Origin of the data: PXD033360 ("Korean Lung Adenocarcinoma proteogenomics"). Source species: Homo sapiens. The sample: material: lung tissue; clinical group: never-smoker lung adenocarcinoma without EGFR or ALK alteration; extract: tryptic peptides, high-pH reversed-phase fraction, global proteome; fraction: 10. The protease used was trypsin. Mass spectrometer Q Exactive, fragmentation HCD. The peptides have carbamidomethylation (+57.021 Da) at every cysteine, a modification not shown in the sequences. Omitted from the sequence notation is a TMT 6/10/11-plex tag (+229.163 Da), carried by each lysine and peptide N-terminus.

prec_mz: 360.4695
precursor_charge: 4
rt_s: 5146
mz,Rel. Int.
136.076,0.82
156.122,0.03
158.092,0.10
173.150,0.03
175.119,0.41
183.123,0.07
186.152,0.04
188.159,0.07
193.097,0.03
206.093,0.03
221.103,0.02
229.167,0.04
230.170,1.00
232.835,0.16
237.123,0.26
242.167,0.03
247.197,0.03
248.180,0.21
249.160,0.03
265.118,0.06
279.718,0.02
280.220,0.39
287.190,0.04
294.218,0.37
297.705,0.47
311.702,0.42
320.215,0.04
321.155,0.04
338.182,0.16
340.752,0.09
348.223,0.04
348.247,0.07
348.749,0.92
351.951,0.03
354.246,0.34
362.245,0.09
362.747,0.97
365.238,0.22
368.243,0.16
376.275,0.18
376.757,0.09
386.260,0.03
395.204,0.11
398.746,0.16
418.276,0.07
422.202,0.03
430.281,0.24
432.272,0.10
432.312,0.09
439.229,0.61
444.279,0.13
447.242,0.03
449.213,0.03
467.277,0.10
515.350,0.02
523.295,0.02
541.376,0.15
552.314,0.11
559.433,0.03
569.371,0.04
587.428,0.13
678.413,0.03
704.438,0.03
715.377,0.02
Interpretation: KHYITYR, secure
Calculated monoisotopic mass: 1437.8498 Da | Precursor error: -0.6 ppm | Explained intensity: 45% | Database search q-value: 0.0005 | Protein match: Macrophage metalloelastase (MMP12, P39900) | Location: 111-117 | Observed mass: 1437.849 Da | Stretches of unproven order: none
Annotation: Y immonium 136.08, y1-17 158.09, y1 175.12, whole tag 230.17, b2^3 242.17, b1^2 294.22, y2-17 321.16, y2 338.18, b2^2 362.75, y3-17 422.20, y3 439.23, b3^2 444.28, y4 552.31, a1 559.43, b1 587.43, y5 715.38